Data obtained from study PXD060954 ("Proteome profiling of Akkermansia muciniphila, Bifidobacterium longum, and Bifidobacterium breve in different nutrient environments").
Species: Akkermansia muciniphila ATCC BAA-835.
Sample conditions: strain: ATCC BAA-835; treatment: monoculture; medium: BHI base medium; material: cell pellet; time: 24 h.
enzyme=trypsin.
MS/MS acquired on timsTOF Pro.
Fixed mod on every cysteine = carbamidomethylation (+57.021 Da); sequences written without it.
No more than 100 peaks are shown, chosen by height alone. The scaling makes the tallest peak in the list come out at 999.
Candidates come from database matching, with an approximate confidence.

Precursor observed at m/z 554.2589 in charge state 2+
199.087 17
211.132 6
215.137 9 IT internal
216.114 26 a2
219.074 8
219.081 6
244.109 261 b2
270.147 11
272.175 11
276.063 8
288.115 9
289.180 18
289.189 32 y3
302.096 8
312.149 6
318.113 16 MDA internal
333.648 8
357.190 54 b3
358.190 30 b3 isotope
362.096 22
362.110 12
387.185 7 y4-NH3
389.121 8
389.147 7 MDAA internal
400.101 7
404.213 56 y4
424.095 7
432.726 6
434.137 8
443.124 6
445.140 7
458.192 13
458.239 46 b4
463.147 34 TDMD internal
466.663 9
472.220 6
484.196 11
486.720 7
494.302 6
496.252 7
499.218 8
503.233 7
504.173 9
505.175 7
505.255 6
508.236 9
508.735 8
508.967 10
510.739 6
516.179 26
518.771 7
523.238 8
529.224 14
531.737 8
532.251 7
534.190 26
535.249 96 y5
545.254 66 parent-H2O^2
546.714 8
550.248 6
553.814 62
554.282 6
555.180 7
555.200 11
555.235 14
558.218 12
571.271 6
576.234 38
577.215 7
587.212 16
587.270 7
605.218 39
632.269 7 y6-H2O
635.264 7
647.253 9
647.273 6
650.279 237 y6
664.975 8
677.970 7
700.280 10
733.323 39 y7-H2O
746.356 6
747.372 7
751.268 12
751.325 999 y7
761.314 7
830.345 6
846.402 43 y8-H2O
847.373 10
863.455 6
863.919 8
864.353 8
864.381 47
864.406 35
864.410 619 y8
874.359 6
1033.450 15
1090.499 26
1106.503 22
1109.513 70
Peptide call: GWITDMDAAK
Match probability: 0.99
Modifications: none; Monoisotopic mass: 1106.5066 Da; Error: -3.1 ppm; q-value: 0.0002; Residues whose order the peaks leave open: G1-W2, A8-K10